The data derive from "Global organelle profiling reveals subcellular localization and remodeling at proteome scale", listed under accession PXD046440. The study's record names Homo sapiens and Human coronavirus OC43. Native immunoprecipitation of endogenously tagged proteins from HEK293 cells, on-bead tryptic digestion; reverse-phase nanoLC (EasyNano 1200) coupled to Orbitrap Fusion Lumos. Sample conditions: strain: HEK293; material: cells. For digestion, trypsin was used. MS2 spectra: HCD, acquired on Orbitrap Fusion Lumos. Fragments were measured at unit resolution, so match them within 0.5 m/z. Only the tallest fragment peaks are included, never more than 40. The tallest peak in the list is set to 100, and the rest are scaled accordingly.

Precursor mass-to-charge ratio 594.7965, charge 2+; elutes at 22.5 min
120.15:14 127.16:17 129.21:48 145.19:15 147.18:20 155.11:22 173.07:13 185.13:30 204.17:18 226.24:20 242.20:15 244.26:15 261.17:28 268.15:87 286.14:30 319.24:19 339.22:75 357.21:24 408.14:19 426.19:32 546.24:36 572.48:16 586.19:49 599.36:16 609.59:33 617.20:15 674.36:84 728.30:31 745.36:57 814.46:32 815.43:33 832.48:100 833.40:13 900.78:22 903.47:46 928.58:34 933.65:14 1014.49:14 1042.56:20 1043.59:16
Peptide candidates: {"EKSGSQQAEPK": "55%"}
What each peak is: y1-H2O+ = 129.21; y1+ = 147.18; y2-H2O+ = 226.24; y2+ = 244.26; y5+ = 572.48; precursor-H2O++ = 586.19; b6-H2O+ = 599.36; b6+ = 617.20; b7+ = 745.36; a10+ = 1014.49; b10+ = 1042.56; b10+ isotope = 1043.59